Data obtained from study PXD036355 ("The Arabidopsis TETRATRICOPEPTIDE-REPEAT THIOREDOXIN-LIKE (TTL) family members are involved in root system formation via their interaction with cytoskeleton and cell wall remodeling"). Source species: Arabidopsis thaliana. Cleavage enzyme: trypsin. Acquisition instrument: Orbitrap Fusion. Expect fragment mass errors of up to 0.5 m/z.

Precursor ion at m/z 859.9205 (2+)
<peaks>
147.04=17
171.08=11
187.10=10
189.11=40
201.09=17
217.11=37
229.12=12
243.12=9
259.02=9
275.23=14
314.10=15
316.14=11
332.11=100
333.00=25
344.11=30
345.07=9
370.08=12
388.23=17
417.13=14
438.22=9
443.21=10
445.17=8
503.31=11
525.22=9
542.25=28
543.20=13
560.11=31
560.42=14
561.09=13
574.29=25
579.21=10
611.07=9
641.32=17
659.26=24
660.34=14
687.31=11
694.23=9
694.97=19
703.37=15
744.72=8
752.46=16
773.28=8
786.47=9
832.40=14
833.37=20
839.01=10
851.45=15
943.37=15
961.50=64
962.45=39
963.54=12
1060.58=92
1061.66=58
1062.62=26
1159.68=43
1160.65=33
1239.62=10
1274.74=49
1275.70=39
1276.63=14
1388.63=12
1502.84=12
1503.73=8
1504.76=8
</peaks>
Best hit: SEDLDVVEEEADLKK 99%
PTMs: none
Formula: C72H119N17O31
Theoretical neutral mass: 1717.8258 Da
Error: +0.4 ppm
Bond coverage: 13 of 14
Precursor neutral mass: 1717.826 Da
Fragment assignments:
<peaks>
147.04=17 "y1"
171.08=11 "?"
187.10=10 "?"
189.11=40 "a2"
201.09=17 "?"
217.11=37 "b2"
229.12=12 "?"
243.12=9 "?"
259.02=9 "?"
275.23=14 "y2"
314.10=15 "b3-H2O"
316.14=11 "?"
332.11=100 "b3"
333.00=25 "?"
344.11=30 "?"
345.07=9 "?"
370.08=12 "?"
388.23=17 "y3"
417.13=14 "a4 or y7²⁺"
438.22=9 "?"
443.21=10 "?"
445.17=8 "b4"
503.31=11 "y4"
525.22=9 "?"
542.25=28 "b5-H2O"
543.20=13 "b5-H2O isotope"
560.11=31 "b5"
560.42=14 "?"
561.09=13 "?"
574.29=25 "y5"
579.21=10 "?"
611.07=9 "?"
641.32=17 "b6-H2O"
659.26=24 "b6"
660.34=14 "?"
687.31=11 "?"
694.23=9 "?"
694.97=19 "?"
703.37=15 "y6"
744.72=8 "?"
752.46=16 "?"
773.28=8 "?"
786.47=9 "?"
832.40=14 "y7"
833.37=20 "?"
839.01=10 "?"
851.45=15 "?"
943.37=15 "?"
961.50=64 "y8"
962.45=39 "y8 isotope"
963.54=12 "?"
1060.58=92 "y9"
1061.66=58 "y9 isotope"
1062.62=26 "?"
1159.68=43 "y10"
1160.65=33 "y10 isotope"
1239.62=10 "?"
1274.74=49 "y11"
1275.70=39 "y11 isotope"
1276.63=14 "?"
1388.63=12 "?"
1502.84=12 "y13"
1503.73=8 "y13 isotope"
1504.76=8 "?"
</peaks>